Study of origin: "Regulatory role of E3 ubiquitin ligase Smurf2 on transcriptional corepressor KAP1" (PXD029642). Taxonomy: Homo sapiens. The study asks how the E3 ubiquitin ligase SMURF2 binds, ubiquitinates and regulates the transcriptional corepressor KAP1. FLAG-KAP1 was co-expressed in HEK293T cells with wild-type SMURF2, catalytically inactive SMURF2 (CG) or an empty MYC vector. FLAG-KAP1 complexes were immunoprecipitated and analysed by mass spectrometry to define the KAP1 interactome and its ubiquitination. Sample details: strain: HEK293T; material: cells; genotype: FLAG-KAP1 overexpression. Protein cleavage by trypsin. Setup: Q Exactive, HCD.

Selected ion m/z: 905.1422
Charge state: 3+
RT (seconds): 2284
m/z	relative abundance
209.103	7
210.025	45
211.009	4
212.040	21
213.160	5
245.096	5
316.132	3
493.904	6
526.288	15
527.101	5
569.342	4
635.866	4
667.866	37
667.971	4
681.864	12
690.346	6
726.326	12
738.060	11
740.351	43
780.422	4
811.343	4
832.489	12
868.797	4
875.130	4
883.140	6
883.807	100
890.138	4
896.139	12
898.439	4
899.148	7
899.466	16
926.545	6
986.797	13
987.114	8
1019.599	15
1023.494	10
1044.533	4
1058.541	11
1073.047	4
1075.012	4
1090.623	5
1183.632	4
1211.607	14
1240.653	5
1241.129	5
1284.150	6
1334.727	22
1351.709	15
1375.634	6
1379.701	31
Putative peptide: IVAERPGTNS[+27.9949]TGPAPM[+15.9949]APPRAPGPLSK, 15%; alternatively IVAERPGT[+27.9949]NSTGPAPM[+15.9949]APPRAPGPLSK, 10%; alternatively IVAERPGTNST[+27.9949]GPAPM[+15.9949]APPRAPGPLSK, 10%; alternatively none of these, 65%
Neutral mass: 2712.405 Da
Annotation (first sequence): b2 213.160, internal APM[+15.9949] 316.132, b5 569.342, y13-CH4SO²⁺ 635.866, y13²⁺ 667.866, b14²⁺ 690.346, y16²⁺ 780.422, prec-CH4SO³⁺ 883.807, prec-H2O³⁺ 899.148, prec-NH3³⁺ 899.466, y10 1019.599, b21²⁺ 1058.541, y22²⁺ 1073.047, y11 1090.623, b12 1211.607, b25²⁺ 1240.653, b26²⁺ 1284.150, y13 1334.727, b14 1379.701